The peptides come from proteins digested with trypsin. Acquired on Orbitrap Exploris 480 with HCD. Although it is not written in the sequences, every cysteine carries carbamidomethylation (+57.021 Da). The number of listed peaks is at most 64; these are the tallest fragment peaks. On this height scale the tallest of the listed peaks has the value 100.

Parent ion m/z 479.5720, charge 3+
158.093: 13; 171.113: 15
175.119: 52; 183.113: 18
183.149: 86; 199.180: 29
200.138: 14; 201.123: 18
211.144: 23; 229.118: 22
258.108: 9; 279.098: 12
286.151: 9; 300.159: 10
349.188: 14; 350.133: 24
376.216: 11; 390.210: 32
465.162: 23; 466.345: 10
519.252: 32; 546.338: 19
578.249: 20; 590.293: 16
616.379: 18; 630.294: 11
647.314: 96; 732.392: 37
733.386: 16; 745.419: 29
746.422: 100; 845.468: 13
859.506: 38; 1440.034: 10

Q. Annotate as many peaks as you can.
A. y1 at 175.119, y3 at 390.210, y4 at 519.252, y5 at 590.293, y6 at 647.314, b2 at 229.118, b5 at 578.249, y1-NH3 at 158.093, y2-NH3 at 286.151, y6-NH3 at 630.294, a2 at 201.123, int(GAE) at 258.108, int(DYA) at 350.133, int(DYAD) at 465.162

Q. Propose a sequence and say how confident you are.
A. LDYADLVGAESQR
How sure: very high

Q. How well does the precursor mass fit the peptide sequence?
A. The deviation from the calculated m/z of 479.5721 is -0.1 ppm.